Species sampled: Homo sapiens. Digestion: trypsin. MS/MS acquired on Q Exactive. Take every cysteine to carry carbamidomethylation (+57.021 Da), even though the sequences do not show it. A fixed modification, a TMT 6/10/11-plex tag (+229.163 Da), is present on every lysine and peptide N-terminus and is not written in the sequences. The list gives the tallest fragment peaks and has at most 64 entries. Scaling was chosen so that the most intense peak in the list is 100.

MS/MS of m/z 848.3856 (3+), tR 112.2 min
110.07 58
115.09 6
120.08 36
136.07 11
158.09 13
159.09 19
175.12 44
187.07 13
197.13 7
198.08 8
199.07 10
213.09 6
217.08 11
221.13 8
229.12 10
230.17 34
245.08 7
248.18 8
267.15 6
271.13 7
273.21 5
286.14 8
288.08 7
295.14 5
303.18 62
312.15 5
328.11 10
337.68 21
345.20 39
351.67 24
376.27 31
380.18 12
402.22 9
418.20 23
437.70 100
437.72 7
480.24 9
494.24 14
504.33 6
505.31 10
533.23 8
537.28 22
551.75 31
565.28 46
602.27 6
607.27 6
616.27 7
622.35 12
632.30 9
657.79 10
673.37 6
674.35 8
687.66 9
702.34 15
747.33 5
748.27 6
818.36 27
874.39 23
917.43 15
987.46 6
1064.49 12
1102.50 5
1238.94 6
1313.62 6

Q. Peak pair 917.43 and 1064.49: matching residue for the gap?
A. Gap of 147.06 observed, consistent with residue mass 147.07 for phenylalanine (F).

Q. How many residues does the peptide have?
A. It contains 21 residues.

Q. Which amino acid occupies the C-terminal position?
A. Arginine, R.

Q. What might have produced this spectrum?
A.
* N(deam)GYHGDLN(deam)ETFFVGEVDDGAR: 0.99

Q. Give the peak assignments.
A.
m/z 110.07: H immonium
m/z 120.08: F immonium
m/z 136.07: Y immonium
m/z 158.09: y1-NH3
m/z 175.12: y1
m/z 187.07: int GE
m/z 217.08: int N(deam)E-CO
m/z 229.12: int DL
m/z 230.17: whole tag
m/z 245.08: int N(deam)E
m/z 267.15: int FF-CO
m/z 286.14: int GDL
m/z 288.08: int DDG
m/z 295.14: int FF
m/z 303.18: y3
m/z 345.20: b1
m/z 351.67: b4^2
m/z 380.18: b5^2
m/z 402.22: b2
m/z 418.20: y4
m/z 437.70: b6^2
m/z 494.24: b7^2
m/z 533.23: y5
m/z 537.28: a3
m/z 551.75: b8^2
m/z 565.28: b3
m/z 607.27: b9-H2O^2
m/z 616.27: b9^2
m/z 632.30: y6
m/z 657.79: b10-H2O^2
m/z 674.35: a4
m/z 702.34: b4
m/z 818.36: y8
m/z 874.39: b6
m/z 917.43: y9
m/z 987.46: b7
m/z 1064.49: y10
m/z 1102.50: b8

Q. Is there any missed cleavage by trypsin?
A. No missed sites.